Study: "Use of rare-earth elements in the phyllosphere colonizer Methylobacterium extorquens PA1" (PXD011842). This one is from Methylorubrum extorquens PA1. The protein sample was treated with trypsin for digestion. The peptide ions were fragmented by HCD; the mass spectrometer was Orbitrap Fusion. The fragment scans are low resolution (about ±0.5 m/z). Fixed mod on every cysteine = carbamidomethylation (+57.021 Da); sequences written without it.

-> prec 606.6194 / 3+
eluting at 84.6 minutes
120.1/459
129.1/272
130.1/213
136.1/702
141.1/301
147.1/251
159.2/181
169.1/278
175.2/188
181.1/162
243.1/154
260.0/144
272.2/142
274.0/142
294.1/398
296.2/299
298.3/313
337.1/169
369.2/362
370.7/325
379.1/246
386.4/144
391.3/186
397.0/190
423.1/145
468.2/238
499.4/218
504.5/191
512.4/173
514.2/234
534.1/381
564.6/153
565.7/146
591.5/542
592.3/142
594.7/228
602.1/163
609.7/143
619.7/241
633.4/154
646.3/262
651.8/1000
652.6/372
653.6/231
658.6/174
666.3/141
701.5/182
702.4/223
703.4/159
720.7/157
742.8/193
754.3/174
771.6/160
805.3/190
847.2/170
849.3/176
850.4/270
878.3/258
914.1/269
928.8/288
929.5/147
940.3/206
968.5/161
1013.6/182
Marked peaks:
120.1  imm. F
129.1  y1-18
136.1  imm. Y
147.1  y1
169.1  b2-18
274.0  a3
294.1  y2
296.2  y5^2
468.2  b5-18
591.5  y5
592.3  y5 13C
609.7  y10^2
702.4  y12^2 or y6-17
805.3  b8
850.4  y7
968.5  b9
1013.6  y8
Suggested sequence: EGDLADGFYMQPTVFK
Estimated confidence: 0.99
PTMs: none | Formula: C83H120N18O26S | Error: +1.2 ppm | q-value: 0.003 | From protein: Aldehyde dehydrogenase (aldA, A0A1S1P1Q5) | Taxon: Methylorubrum extorquens